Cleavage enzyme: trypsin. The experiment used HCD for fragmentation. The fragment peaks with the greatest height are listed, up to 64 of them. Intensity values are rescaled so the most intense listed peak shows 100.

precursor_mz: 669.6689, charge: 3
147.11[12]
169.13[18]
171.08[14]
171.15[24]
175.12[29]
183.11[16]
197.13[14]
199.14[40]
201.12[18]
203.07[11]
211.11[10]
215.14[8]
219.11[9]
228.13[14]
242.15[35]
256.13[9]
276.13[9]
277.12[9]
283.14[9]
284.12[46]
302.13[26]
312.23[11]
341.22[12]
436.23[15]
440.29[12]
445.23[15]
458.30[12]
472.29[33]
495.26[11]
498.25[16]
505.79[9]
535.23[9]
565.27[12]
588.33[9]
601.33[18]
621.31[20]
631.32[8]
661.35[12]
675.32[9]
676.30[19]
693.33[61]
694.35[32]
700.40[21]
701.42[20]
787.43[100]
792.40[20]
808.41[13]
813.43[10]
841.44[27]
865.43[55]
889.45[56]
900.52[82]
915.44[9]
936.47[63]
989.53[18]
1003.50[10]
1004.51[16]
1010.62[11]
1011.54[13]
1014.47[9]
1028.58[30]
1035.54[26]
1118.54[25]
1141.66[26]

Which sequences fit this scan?
VGFHGPVFYNPVQEFNR
Confidence: 0.99

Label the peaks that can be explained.
y(1) 175.12, y(4)(2+) 283.14, y(3) 436.23, y(7)(2+) 445.23, b(5) 498.25, y(4) 565.27, y(5)-18 675.32, y(5)-17 676.30, y(5) 693.33, y(6) 792.40, b(8) 841.44, y(7) 889.45, y(8) 1003.50, b(9) 1004.51, b(10) 1118.54